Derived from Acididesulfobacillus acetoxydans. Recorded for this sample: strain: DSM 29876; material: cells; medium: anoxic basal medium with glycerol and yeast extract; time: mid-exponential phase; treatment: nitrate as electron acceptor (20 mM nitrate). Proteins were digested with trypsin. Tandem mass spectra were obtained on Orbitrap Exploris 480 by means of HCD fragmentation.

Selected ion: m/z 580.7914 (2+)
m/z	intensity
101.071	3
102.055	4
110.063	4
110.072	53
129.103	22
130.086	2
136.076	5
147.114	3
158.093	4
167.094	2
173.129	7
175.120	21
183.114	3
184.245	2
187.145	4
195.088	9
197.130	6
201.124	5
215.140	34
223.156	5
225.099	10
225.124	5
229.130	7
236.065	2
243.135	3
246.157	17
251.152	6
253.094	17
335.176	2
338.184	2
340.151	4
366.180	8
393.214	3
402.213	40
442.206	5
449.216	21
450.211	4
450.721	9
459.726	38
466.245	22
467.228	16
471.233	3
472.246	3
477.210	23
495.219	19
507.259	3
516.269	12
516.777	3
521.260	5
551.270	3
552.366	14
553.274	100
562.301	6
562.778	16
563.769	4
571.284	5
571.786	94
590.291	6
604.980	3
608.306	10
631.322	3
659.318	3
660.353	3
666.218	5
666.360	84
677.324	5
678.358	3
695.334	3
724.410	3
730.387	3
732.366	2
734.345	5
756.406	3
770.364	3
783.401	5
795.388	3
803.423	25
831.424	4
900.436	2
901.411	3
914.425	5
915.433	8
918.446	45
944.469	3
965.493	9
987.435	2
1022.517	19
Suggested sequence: EIDHLSGYAR, confident, 99%
Calculated mass: 1159.5622 Da
Explained intensity: 79%
Cleavages seen: 8 of 9
From protein: ATP-dependent DNA helicase PcrA (DEACI_2843, A0A8S0W4G3)
Position in protein: 97-106
Organism: Acididesulfobacillus acetoxydans
Measured neutral mass: 1159.568 Da
Order not fixed by the main ion series: G7-Y8
Peaks accounted for: 102.055 = a1; 110.072 = immonium H; 136.076 = immonium Y; 158.093 = y1-NH3; 173.129 = internal LS-CO; 175.120 = y1; 183.114 = internal LS-H2O; 201.124 = internal LS; 215.140 = a2; 223.156 = internal HL-CO; 225.099 = internal DH-CO; 225.124 = b2-H2O; 229.130 = y2-NH3; 243.135 = b2; 246.157 = y2; 251.152 = internal HL; 253.094 = internal DH; 338.184 = internal HLS; 340.151 = b3-H2O; 366.180 = internal IDH; 402.213 = y7++; 449.216 = y4-NH3; 450.721 = y8-H2O++; 459.726 = y8++; 466.245 = y4; 467.228 = a4; 477.210 = b4-H2O; 495.219 = b4; 507.259 = y9-H2O++; 516.269 = y9++; 553.274 = y5; 571.786 = precursor-H2O++; 590.291 = b5-H2O; 608.306 = b5; 666.360 = y6; 677.324 = b6-H2O; 695.334 = b6; 734.345 = b7-H2O; 803.423 = y7; 900.436 = y8-H2O; 901.411 = y8-NH3; 915.433 = b8; 918.446 = y8